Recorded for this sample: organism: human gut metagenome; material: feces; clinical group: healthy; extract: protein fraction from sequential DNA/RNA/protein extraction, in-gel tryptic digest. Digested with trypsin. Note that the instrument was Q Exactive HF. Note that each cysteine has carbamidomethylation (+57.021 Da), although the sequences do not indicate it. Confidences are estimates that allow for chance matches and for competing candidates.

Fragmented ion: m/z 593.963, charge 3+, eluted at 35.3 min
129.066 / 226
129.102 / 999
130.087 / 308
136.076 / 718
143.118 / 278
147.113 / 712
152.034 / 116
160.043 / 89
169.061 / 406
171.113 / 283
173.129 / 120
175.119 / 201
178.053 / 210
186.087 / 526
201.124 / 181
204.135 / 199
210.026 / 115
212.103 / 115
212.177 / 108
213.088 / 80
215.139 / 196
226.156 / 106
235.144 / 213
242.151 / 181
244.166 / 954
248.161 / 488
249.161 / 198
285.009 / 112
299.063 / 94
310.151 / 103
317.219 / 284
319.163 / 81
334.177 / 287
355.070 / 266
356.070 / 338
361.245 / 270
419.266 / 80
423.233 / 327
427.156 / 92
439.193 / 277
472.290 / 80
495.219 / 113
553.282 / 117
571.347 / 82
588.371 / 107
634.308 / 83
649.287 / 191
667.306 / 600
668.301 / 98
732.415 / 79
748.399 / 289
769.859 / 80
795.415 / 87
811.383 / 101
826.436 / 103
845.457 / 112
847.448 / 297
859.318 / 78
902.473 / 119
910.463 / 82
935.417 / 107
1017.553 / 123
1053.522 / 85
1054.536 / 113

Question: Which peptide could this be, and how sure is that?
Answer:
1) ATHELDPNGPCQVITK 0.99

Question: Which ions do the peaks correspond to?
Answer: 129.102 is y1-H2O, 130.087 is y1-NH3, 147.113 is y1, 248.161 is y2, 310.151 is b3, 361.245 is y3, 423.233 is y7^2+, 439.193 is b4, 495.219 is internal-HELD, 571.347 is y5-NH3, 588.371 is y5, 649.287 is b6-H2O, 667.306 is b6, 748.399 is y6, 845.457 is y7, 902.473 is y8, 935.417 is b9

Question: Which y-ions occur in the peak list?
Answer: y1, y2, y3, y5, y6, y7 and y8.